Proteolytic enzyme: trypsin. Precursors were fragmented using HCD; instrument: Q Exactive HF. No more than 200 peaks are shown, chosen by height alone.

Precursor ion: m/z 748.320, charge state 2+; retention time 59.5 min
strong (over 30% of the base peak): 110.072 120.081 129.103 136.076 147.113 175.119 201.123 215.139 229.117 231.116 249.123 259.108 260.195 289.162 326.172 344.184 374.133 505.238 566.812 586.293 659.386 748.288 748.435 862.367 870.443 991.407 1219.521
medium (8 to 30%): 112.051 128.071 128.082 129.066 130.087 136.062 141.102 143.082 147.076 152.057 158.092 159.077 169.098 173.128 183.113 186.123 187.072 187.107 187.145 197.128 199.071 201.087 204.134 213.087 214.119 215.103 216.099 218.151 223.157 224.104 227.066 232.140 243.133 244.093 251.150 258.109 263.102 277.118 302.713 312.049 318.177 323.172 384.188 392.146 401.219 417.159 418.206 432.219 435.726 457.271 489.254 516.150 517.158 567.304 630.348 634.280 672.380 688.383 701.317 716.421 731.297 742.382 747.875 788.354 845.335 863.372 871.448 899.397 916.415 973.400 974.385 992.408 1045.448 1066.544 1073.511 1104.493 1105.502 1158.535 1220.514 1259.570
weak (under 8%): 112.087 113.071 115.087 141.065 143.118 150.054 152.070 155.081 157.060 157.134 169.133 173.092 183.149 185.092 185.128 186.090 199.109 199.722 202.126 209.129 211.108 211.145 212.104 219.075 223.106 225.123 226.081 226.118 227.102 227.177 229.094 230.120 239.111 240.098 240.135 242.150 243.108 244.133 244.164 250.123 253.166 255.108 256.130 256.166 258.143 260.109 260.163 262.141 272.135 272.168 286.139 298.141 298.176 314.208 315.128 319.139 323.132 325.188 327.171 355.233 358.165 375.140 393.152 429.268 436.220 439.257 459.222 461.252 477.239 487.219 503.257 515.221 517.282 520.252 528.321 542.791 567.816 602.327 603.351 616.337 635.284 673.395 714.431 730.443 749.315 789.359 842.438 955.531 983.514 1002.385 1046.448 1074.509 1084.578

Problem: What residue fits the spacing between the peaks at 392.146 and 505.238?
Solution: The spacing comes out at 113.092. That corresponds to leucine or isoleucine (L/I), residue mass 113.084.

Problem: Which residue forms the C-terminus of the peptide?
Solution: The residue is arginine (R).

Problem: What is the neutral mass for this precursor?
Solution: Take the m/z, subtract 1.00728, multiply what remains by 2, and you get 1494.625 Da.

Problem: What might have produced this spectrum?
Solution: EFDLENNESENR
P(correct): 0.99
Could also be: none

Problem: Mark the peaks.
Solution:
* 175.12 = y1
* 289.16 = y2
* 418.21 = y3
* 1104.49 = y9
* 1219.52 = y10
* 277.12 = b2
* 392.15 = b3
* 505.24 = b4
* 634.28 = b5
* 862.37 = b7
* 991.41 = b8
* 158.09 = y1-NH3
* 272.14 = y2-NH3
* 259.11 = b2-H2O
* 374.13 = b3-H2O
* 487.22 = b4-H2O
* 731.30 = b6-NH3
* 845.34 = b7-NH3
* 973.40 = b8-H2O
* 974.39 = b8-NH3
* 249.12 = a2
* 477.24 = a4
* 112.09 = imm R-NH3
* 120.08 = imm F
* 260.11 = b2-H2O 13C
* 375.14 = b3-H2O 13C
* 393.15 = b3 13C
* 635.28 = b5 13C
* 863.37 = b7 13C
* 992.41 = b8 13C
* 1105.50 = y9 13C
* 1220.51 = y10 13C

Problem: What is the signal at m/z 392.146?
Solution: Peak at m/z 392.146, assigned b3: the first 3 residues (EFD), charge 1+.